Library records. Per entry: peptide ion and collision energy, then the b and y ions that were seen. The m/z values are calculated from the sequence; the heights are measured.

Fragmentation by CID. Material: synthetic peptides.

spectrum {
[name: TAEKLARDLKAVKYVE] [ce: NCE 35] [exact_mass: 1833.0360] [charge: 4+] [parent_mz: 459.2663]
ProductMz;Rel. Int. [%];Ion
794.464;1;b14 2+
712.933;7;b13 2+
708.393;20;y6
702.914;2;y12 2+
648.885;3;b12 2+
637.356;6;y5
599.351;2;b11 2+
578.337;20;y15 3+
563.833;44;b10 2+
563.002;67;b15 3+
554.658;48;y14 3+
543.314;2;b5
538.287;8;y4
529.979;5;b14 3+
511.643;8;y13 3+
499.785;6;b9 2+
475.624;42;b13 3+
475.289;61;y8 2+
468.945;2;y12 3+
443.243;100;b8 2+
432.926;3;b12 3+
418.747;4;y7 2+
410.192;2;y3
407.571;2;y10 3+
399.903;6;b11 3+
376.224;4;b10 3+
354.700;5;y6 2+
302.135;1;b3
247.129;1;y2
173.092;4;b2
148.060;5;y1
}

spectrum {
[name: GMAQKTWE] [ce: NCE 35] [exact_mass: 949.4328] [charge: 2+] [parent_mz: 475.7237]
ProductMz;Rel. Int. [%];Ion
803.387;34;b7
762.378;52;y6
691.341;30;y5
617.308;9;b6
563.282;15;y4
516.260;4;b5
447.213;5;y7 2+
435.187;3;y3
402.197;98;b7 2+
388.165;100;b4
381.693;32;y6 2+
334.140;12;y2
260.106;8;b3
189.069;16;b2
148.060;12;y1
}

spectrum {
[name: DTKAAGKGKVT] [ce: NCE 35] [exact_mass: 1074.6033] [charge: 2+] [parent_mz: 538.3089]
ProductMz;Rel. Int. [%];Ion
859.536;2;y9
857.484;10;b9
731.441;31;y8
672.367;7;b7
660.404;18;y7
589.367;12;y6
532.345;6;y5
487.251;14;b5
480.795;93;y10 2+
478.780;100;b10 2+
430.272;27;y9 2+
429.246;27;b9 2+
416.214;10;b4
404.250;5;y4
345.177;3;b3
219.134;3;y2
217.082;1;b2
}

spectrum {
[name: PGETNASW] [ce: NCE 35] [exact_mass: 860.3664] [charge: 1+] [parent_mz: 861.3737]
ProductMz;Rel. Int. [%];Ion
764.321;4;y7
707.299;3;y6
657.284;86;b7
578.257;12;y5
570.252;100;b6
499.215;32;b5
477.209;3;y4
385.172;36;b4
363.166;4;y3
292.129;5;y2
284.124;28;b3
}

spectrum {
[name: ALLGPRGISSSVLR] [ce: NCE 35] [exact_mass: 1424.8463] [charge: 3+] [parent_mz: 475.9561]
ProductMz;Rel. Int. [%];Ion
778.493;1;b8
648.367;4;y6
621.370;100;y12 2+
608.388;2;b6
564.828;32;y11 2+
561.336;1;y5
536.317;10;y10 2+
452.287;2;b5
433.266;2;b9 2+
389.750;3;b8 2+
387.271;1;y3
355.234;2;b4
324.687;1;y6 2+
298.213;3;b3
185.128;9;b2
}

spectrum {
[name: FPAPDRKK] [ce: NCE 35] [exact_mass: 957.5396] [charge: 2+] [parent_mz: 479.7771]
ProductMz;Rel. Int. [%];Ion
812.441;35;b7
811.478;3;y7
714.426;63;y6
684.346;7;b6
643.389;61;y5
528.245;18;b5
431.309;22;y3
406.243;100;y7 2+
357.716;35;y6 2+
342.677;8;b6 2+
322.198;13;y5 2+
316.166;19;b3
245.128;43;b2
147.113;3;y1
}

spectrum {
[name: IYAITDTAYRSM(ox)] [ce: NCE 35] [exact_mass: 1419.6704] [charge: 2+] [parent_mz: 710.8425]
ProductMz;Rel. Int. [%];Ion
1255.632;51;b11
1168.600;42;b10
1144.530;28;y10
1073.493;20;y9
1012.499;25;b9
960.409;100;y8
859.361;76;y7
849.435;45;b8
778.398;18;b7
744.334;25;y6
677.350;70;b6
654.300;56;y11 2+
643.287;47;y5
628.320;52;b11 2+
584.803;11;b10 2+
572.769;30;y10 2+
572.250;64;y4
562.324;22;b5
537.250;11;y9 2+
480.708;5;y8 2+
461.276;16;b4
430.184;3;y7 2+
409.186;31;y3
372.671;6;y6 2+
348.192;25;b3
277.155;22;b2
253.085;15;y2
}

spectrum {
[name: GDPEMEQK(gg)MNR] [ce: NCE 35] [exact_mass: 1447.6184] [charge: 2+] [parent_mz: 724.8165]
ProductMz;Rel. Int. [%];Ion
1274.514;2;b10
1160.471;3;b9
1050.482;5;y7
1029.431;3;b8
919.441;8;y6
790.399;6;y5
787.293;3;b7
696.306;2;y10 2+
662.340;5;y4
659.234;5;b6
638.792;100;y9 2+
530.192;4;b5
525.745;1;y7 2+
420.202;5;y3
399.151;2;b4
289.162;2;y2
}